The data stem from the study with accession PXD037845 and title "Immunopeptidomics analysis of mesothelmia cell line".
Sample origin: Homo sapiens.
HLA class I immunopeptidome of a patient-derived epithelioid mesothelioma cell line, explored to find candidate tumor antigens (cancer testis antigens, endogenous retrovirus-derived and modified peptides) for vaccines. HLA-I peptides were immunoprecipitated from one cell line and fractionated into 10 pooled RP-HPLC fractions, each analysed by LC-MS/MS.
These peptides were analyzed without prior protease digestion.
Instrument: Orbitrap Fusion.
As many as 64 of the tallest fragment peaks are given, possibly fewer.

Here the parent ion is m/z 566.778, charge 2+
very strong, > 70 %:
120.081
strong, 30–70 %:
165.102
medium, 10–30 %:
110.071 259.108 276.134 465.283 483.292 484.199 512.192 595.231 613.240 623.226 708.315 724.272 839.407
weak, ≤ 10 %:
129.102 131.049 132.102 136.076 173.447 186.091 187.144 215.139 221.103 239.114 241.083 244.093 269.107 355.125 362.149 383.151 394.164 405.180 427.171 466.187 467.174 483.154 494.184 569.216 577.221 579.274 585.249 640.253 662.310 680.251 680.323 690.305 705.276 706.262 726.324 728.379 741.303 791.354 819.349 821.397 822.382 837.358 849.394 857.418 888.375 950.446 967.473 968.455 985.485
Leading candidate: FQENMHTLL - 99%
Modifications: none | Formula: C50H77N13O15S | Monoisotopic mass: 1131.5383 Da | Intensity explained: 52% | Cleavages seen: 7 of 8 | From protein: A-kinase anchor protein 9 (AKAP9, Q99996) | Neutral mass: 1131.541 Da | Residues whose order the peaks leave open: N4-M5
Assigned peaks:
132.102  y1 +L
483.292  y4 +HTL
728.379  y6 +NM
857.418  y7 +E
985.485  y8 +Q
276.134  b2 +FQ
405.180  b3 +E
394.164  b6(2+) +NMH
888.375  b7 +T
465.283  y4-18
839.407  y7-18
967.473  y8-18
968.455  y8-17
259.108  b2-17
187.144  int TL-28
215.139  int TL
221.103  int HT-18
239.114  int HT
244.093  int EN
269.107  int MH
383.151  int NMH
484.199  int NMHT
512.192  int ENMH
110.071  H immonium
120.081  F immonium